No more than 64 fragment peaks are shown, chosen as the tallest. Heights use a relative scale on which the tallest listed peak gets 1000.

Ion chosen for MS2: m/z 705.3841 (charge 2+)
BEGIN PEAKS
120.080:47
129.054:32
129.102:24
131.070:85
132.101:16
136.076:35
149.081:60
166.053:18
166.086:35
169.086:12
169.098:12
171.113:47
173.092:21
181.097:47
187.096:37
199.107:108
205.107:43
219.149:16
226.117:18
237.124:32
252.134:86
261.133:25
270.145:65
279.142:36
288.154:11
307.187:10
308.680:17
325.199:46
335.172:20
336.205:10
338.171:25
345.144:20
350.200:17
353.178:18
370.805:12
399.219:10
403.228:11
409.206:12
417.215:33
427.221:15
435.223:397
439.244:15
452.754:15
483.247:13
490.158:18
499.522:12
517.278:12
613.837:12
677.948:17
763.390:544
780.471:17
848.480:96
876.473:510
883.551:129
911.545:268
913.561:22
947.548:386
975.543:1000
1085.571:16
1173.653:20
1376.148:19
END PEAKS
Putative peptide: APRPPPM[Oxidation]IVPTAF (confident)
Modifications: oxidation on M7; Formula: C66H104N16O16S; Precursor error: -0.0 ppm; Share of listed intensity explained: 81%; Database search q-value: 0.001; Protein: Splicing factor 3A subunit 1 (SF3A1, Q15459); Precursor neutral mass: 1408.754 Da; Residues whose order the peaks leave open: A1-P2
Interpreted peaks:
120.080  imm. F
166.086  y1
169.098  b2
171.113  int PT-CO
173.092  int TA
181.097  int PT-H2O
199.107  int PT
237.124  y2
252.134  int PTA-H2O
270.145  int PTA
307.187  b3-H2O
308.680  b6^2
325.199  b3
338.171  y3
417.215  y4-H2O
435.223  y4
613.837  b12-H2O^2
763.390  b7
848.480  a8
876.473  b8
911.545  b9-CH4SO
947.548  a9
975.543  b9
1085.571  y10
1173.653  b11

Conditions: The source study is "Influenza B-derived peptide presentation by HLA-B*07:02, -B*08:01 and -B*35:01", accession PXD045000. Source organism: Homo sapiens. Sample conditions: strain: C1R.B*07:02; material: B-lymphoblastoid cells; genotype: transfected with HLA-B*07:02; treatment: uninfected; extract: HLA class I peptides immunopurified with W6/32 antibody; fraction: pool 7. No protease digestion was performed before the peptides were measured. Instrument | Q Exactive.